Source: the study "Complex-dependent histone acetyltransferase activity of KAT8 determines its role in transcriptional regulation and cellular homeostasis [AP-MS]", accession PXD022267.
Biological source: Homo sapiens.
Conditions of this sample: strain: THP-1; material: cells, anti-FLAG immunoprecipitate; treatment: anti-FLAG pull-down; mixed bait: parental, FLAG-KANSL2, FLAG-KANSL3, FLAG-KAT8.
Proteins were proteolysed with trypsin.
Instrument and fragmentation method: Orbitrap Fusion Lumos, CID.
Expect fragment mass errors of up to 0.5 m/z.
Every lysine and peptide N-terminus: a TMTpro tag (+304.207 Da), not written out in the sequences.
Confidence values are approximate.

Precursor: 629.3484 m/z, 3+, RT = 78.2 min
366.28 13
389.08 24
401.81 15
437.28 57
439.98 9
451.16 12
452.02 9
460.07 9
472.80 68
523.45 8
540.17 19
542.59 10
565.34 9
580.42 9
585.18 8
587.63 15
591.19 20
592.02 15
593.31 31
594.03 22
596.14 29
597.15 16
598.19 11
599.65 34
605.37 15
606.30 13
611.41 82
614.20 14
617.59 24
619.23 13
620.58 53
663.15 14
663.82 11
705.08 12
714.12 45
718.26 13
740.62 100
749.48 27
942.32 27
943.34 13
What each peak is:
| m/z | ion |
|---|---|
| 389.08 | y4 |
| 460.07 | y5 |
| 942.32 | y11 |
| 437.28 | b8^2+ |
| 472.80 | b9^2+ |
| 714.12 | b15^2+ |
| 749.48 | b16^2+ |
| 705.08 | b15-18^2+ |
| 740.62 | b16-18^2+ |
| 943.34 | y11 13C |
Sequences that fit: {"AAAAAAAAAPAAAATAPTTA": "low"}